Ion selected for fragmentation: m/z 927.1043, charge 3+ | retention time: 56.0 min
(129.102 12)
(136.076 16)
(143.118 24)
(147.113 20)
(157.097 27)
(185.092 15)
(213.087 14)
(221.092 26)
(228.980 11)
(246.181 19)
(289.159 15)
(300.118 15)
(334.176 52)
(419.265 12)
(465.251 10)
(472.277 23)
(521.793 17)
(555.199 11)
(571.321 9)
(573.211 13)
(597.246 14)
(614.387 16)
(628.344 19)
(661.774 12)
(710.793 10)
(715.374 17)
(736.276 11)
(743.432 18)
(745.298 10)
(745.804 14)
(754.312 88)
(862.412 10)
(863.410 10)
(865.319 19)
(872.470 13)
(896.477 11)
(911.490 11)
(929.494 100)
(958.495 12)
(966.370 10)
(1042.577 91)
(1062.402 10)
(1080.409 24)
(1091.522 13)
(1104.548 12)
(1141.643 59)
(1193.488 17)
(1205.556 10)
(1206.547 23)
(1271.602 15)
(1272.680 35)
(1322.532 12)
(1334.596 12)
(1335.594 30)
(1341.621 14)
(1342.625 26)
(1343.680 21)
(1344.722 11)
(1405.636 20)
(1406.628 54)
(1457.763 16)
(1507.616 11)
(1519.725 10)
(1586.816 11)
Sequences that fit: {"SPDGSEYETNLENAMVIGEEK[Methyl]PEVK": "55%", "PSDGSEYETNLENAMVIGEEK[Methyl]PEVK": "30%"}
Labelled peaks for the leading candidate: 129.102 [y1-H2O], 136.076 [imm Y], 147.113 [y1], 157.097 [a2], 185.092 [b2], 213.087 [internal PD], 246.181 [y2], 300.118 [b3], 465.251 [y8++], 472.277 [y4], 521.793 [y9++], 555.199 [b6-H2O], 571.321 [y10++], 573.211 [b6], 614.387 [y5], 736.276 [b7], 743.432 [y6], 865.319 [b8], 872.470 [y7], 911.490 [y8-H2O], 929.494 [y8], 966.370 [b9], 1042.577 [y9], 1062.402 [b10-H2O], 1080.409 [b10], 1141.643 [y10], 1193.488 [b11], 1272.680 [y11], 1322.532 [b12], 1457.763 [y13], 1507.616 [b14], 1586.816 [y14]

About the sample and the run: Recorded for this sample: organism: Metallosphaera javensis and Candidatus Micrarchaeota ARM-1; material: whole cells; treatment: co-culture with symbiont ARM-1. Digestion protease: trypsin. Setup: Orbitrap Exploris 480, HCD.